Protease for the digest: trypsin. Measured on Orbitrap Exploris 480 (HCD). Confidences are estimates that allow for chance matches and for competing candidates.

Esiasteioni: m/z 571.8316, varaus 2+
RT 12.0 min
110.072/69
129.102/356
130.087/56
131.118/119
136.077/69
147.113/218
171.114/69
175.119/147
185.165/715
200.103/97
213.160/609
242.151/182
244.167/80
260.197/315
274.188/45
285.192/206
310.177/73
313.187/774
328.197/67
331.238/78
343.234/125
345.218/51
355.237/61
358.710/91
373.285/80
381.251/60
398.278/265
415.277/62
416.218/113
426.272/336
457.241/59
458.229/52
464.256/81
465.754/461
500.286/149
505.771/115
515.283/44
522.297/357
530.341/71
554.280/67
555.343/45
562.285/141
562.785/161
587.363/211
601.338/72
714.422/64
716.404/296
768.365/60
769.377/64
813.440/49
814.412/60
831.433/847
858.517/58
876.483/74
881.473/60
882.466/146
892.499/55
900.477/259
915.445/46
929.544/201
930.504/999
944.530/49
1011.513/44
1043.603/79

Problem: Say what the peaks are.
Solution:
* 175.119 = y1
* 274.188 = y2
* 530.341 = y4
* 587.363 = y5
* 716.404 = y6
* 358.710 = y6^2
* 831.433 = y7
* 416.218 = y7^2
* 930.504 = y8
* 465.754 = y8^2
* 522.297 = y9^2
* 213.160 = b2
* 814.412 = y7-NH3
* 457.241 = y8-NH3^2
* 185.165 = a2

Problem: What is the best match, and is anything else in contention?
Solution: VLVDEGQKVR
Estimated probability: 0.99

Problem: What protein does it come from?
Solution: Efflux transporter, RND family, MFP subunit (Celly_2349, F0RGW4, Cellulophaga lytica), residues 77 to 86.

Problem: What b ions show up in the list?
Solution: b2.